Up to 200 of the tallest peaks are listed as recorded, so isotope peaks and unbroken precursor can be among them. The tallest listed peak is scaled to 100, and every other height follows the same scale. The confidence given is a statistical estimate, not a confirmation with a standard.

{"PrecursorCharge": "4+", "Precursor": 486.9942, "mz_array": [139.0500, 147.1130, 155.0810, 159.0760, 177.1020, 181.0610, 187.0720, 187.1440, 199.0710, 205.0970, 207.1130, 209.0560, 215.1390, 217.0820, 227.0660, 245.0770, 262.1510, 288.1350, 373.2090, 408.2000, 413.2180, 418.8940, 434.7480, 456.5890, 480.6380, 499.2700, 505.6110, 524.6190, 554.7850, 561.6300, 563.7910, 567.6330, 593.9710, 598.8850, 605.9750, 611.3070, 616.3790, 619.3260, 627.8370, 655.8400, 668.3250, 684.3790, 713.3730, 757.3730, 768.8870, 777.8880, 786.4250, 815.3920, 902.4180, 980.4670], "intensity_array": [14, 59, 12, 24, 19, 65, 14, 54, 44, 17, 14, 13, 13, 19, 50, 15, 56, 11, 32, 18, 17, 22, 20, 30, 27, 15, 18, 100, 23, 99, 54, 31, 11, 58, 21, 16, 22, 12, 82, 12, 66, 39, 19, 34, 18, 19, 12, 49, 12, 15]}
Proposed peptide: EDEGFIKEEERPLPEK, 0.99
Mods: none; Monoisotopic mass: 1943.9476 Da; Precursor error: +0.0 ppm; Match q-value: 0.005; Organism: Mus musculus; Neutral mass: 1943.948 Da; Order taken from the database: E10-L13, P14-E15
Peak labels: [(147.1130, "y1 +K"), (373.2090, "y3 +PE"), (434.7480, "y7++"), (499.2700, "y8++ +E"), (563.7910, "y9++ +E"), (627.8370, "y10++ +K"), (418.8940, "y10+++"), (684.3790, "y11++ +I"), (456.5890, "y11+++"), (505.6110, "y12+++ +F"), (786.4250, "y13++ +G"), (524.6190, "y13+++"), (567.6330, "y14+++ +E"), (605.9750, "y15+++ +D"), (245.0770, "b2 +ED"), (554.7850, "y9-H2O++"), (619.3260, "y10-NH3++"), (227.0660, "b2-H2O"), (217.0820, "a2"), (159.0760, "internal EG-CO"), (177.1020, "internal GF-CO"), (187.0720, "internal EG"), (205.0970, "internal GF")]

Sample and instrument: The origin of the sample is Mus musculus. Digestion protease: trypsin. Source instrument: Q Exactive.